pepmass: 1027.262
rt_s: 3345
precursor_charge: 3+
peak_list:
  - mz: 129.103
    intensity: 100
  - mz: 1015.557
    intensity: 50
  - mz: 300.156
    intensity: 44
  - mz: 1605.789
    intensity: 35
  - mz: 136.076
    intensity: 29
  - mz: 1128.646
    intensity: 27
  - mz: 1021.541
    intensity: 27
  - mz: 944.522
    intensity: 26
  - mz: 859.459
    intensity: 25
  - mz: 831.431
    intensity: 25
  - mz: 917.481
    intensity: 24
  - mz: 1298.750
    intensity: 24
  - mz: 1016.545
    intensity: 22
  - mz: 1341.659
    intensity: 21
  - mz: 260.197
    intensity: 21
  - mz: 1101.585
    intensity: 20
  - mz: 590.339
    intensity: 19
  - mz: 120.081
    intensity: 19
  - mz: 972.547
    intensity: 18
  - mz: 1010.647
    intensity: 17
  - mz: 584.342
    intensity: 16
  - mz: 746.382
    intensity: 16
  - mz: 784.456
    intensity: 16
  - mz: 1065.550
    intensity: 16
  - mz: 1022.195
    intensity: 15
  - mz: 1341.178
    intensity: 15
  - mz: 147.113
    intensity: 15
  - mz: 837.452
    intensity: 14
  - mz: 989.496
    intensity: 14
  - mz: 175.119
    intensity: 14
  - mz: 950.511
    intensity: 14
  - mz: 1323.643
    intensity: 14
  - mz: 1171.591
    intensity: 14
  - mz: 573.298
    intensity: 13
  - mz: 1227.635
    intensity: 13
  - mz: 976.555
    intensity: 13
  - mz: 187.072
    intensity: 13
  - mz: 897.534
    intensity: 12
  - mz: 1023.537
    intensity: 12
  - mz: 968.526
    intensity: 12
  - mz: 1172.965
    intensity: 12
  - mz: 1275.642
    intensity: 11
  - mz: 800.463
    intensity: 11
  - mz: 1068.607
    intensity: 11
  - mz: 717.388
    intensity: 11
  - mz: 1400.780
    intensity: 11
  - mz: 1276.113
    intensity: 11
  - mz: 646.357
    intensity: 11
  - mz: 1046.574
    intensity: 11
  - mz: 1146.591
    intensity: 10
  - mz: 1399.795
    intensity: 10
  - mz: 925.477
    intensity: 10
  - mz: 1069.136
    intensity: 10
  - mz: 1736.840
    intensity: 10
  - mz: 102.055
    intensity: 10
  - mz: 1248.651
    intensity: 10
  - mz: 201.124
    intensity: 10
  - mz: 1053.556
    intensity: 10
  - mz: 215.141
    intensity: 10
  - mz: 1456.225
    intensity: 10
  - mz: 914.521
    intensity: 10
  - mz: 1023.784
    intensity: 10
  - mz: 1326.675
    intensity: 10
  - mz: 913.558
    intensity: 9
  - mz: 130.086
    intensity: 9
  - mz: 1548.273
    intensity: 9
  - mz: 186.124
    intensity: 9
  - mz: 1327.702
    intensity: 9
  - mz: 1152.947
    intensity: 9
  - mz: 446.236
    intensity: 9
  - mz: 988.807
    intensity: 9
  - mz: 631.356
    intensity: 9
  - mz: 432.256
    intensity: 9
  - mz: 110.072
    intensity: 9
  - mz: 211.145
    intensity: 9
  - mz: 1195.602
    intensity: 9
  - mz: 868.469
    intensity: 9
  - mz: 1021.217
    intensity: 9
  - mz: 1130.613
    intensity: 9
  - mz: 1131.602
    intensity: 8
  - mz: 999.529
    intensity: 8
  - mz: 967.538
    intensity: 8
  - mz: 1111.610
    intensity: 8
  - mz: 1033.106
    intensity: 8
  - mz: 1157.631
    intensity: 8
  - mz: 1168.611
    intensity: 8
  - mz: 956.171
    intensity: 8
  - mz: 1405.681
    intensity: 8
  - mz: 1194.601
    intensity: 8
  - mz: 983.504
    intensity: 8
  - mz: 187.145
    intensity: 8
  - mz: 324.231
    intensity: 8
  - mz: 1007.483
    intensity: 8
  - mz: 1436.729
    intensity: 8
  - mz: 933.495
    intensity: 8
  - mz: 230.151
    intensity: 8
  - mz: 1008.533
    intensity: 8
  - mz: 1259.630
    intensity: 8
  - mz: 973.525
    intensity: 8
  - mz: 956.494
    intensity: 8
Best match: KINEVTVLIKDVAEQTGLLALNASIEAAR - probable, 90%
Mods: none; Bond coverage: 13 of 28; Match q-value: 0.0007
Marked peaks:
102.06,immonium E
175.12,y1
300.16,VAE internal
446.24,y4
584.34,b5
646.36,y6
717.39,y7
784.46,b7
831.43,y8
897.53,b8
944.52,y9
967.54,b18-H2O 2+
976.56,b18 2+
1015.56,y10
1033.11,b19 2+
1068.61,b20 2+
1111.61,y11-NH3
1128.65,y11
1298.75,y13
1399.80,y14

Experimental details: Species listed for the study: Nitratidesulfovibrio vulgaris str. Hildenborough and Methanococcus maripaludis S2. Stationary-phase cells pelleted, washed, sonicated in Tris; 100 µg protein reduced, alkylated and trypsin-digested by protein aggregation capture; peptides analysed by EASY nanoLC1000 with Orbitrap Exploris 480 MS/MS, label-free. Conditions of this sample: treatment: monoculture; material: whole cells; medium: CCMA medium, anaerobic, 37 °C; time: stationary phase. Peptides were generated by digestion with trypsin. Run on Orbitrap Exploris 480, fragmented with HCD.